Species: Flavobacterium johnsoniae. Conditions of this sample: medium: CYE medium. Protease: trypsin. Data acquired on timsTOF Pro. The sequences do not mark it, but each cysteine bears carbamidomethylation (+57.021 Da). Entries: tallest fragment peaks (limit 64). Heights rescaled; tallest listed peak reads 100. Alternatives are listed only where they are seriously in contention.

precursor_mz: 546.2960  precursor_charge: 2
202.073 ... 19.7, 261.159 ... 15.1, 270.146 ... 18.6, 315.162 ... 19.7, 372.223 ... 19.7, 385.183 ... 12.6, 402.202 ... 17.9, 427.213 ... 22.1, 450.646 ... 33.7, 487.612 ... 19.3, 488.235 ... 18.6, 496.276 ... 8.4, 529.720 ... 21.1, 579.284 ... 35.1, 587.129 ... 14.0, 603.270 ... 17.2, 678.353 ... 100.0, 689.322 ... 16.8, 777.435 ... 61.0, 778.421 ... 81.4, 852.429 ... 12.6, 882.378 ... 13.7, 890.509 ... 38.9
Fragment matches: y5 (579.284), y6 +V (678.353), y7 +V (777.435), y8 +I (890.509), b3 +SNI (315.162), b5-NH3 (496.276), int(VNGN) (385.183)
Peptide: SNIVVNGNFK (confidence 90%)
PTMs: none
Theoretical neutral mass: 1090.5771 Da
Precursor error: +0.3 ppm
Share of listed intensity explained: 43%
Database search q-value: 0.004
Observed mass: 1090.577 Da
Residues the ladder does not order: S1-N2, N6-K10